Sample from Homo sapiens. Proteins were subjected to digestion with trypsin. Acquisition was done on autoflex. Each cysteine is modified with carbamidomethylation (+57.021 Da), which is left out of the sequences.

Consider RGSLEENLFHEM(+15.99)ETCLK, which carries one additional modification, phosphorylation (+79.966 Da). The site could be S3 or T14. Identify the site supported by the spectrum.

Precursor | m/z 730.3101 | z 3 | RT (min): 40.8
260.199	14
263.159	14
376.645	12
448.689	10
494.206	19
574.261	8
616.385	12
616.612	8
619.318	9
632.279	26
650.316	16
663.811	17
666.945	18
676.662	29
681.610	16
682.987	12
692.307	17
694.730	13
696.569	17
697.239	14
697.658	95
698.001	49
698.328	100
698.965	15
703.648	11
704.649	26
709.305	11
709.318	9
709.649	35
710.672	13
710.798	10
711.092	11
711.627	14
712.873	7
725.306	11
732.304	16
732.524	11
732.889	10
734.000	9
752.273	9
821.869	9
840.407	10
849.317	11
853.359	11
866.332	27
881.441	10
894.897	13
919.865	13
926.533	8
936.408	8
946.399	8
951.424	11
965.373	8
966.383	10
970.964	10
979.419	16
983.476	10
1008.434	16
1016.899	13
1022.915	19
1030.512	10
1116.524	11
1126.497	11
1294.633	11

RGS(+79.97)LEENLFHEM(+15.99)ETCLK, modified at S3. For b4 at 494.206, b10(2+) at 632.279 and b7 at 866.332, S3 gives a match and placement on T14 gives none.

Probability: 0.99
Peak identities:
* 260.199 = y2
* 376.645 = b6(2+)
* 494.206 = b4
* 632.279 = b10(2+)
* 650.316 = y5
* 697.658 = precursor-H3PO4(3+)
* 710.798 = y11-NH3(2+)
* 849.317 = b7-NH3
* 866.332 = b7
* 881.441 = b8-H3PO4
* 951.424 = a8
* 965.373 = b15(2+)
* 979.419 = b8
* 1016.899 = y16(2+)
* 1126.497 = b9
* 1294.633 = b11-H3PO4